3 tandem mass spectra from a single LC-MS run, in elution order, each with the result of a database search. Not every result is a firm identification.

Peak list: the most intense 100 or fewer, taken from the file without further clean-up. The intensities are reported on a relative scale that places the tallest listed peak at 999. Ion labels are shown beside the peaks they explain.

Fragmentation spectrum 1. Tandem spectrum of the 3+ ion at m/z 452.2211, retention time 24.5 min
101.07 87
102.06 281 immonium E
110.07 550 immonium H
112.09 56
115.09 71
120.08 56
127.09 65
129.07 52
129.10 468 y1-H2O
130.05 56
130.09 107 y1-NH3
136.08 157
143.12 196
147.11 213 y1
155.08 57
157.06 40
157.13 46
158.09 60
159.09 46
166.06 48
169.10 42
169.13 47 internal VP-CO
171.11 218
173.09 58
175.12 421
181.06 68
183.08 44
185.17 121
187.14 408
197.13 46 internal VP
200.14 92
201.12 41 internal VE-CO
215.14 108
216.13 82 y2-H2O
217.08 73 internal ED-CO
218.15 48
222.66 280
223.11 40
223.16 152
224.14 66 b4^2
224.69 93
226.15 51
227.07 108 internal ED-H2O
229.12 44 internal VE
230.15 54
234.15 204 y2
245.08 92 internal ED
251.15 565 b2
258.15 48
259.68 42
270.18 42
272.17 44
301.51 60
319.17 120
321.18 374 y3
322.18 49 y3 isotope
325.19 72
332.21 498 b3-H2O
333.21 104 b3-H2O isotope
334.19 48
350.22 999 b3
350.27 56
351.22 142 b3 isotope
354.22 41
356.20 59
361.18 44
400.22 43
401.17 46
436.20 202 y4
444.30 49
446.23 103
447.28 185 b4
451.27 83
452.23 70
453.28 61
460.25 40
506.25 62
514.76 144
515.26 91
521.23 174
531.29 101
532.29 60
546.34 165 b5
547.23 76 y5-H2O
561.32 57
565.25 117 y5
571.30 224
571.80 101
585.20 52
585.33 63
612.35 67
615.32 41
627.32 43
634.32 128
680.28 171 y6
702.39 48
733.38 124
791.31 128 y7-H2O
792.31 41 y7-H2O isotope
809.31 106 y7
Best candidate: HLVPVEDEN(+0.98)SSK
Assignment confidence: firm
Other contenders: none close
Bond coverage: 10 of 11 | Taxon: Streptomyces peucetius

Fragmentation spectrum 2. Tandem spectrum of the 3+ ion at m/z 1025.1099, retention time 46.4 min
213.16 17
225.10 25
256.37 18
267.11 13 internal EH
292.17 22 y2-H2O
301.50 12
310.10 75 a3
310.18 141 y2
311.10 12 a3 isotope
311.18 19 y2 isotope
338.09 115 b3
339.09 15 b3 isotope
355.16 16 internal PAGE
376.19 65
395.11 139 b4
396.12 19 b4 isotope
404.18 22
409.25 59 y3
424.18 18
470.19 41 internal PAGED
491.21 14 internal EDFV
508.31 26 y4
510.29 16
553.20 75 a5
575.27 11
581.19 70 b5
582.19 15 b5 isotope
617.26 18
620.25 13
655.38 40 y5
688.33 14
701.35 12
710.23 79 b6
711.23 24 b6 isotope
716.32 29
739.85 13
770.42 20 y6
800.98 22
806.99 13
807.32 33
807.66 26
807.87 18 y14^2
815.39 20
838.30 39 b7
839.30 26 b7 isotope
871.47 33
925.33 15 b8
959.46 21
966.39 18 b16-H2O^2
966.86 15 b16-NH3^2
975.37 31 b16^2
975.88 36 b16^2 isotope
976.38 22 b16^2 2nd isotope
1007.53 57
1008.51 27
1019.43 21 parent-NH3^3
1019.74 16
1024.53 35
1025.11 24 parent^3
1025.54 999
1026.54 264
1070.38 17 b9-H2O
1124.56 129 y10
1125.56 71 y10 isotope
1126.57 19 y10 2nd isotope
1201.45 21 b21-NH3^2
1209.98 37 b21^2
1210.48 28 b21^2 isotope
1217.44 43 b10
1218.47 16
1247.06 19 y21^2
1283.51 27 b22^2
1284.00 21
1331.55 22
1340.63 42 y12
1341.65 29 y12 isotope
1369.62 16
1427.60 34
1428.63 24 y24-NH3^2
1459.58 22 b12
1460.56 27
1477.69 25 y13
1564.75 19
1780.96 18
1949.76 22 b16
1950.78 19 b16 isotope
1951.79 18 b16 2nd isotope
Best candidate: C(+39.99)GHGWEQSYEIEHHTDPAGEDFVVYK
Assignment confidence: fair
Other contenders: none close

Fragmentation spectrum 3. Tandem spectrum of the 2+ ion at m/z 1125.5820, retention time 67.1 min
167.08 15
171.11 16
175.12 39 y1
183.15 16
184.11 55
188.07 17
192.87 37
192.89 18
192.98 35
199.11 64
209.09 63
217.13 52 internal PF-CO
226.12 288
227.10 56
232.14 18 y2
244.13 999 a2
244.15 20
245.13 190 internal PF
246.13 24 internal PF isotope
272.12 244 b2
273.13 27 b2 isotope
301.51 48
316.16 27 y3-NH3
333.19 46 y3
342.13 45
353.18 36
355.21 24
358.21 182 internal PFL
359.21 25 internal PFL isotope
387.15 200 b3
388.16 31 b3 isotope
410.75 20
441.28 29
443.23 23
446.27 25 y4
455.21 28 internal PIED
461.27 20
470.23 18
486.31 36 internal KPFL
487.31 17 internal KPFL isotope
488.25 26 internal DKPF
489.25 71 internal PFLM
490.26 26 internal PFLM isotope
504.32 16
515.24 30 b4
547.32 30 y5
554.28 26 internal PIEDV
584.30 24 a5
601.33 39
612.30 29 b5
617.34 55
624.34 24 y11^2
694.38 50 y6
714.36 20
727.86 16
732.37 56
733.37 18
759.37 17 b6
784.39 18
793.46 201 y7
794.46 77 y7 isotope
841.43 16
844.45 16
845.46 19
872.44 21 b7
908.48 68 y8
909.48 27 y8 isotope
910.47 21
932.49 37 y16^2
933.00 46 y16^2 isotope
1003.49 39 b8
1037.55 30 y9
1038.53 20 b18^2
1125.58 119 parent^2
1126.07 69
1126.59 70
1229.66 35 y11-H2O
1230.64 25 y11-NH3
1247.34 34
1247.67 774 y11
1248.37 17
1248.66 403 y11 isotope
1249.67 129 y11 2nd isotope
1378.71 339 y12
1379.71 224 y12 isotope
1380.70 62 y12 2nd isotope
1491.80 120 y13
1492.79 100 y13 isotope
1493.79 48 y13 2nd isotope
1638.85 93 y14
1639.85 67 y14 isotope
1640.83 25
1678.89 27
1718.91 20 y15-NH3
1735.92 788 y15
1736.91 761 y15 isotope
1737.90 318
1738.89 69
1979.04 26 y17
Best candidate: (+57.02)-DVDKPFLMPIEDVFTITGR
Assignment confidence: tentative
Other contenders: D(+57.02)VDKPFLMPIEDVFTITGR - speculative

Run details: The sample was taken from Streptomyces peucetius subsp. caesius. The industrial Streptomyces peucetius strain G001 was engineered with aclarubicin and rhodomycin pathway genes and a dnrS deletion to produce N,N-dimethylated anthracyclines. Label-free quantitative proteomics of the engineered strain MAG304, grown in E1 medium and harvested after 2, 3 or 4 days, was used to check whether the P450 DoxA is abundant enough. Protease used: trypsin. Spectra from Q Exactive HF, fragmentation method HCD.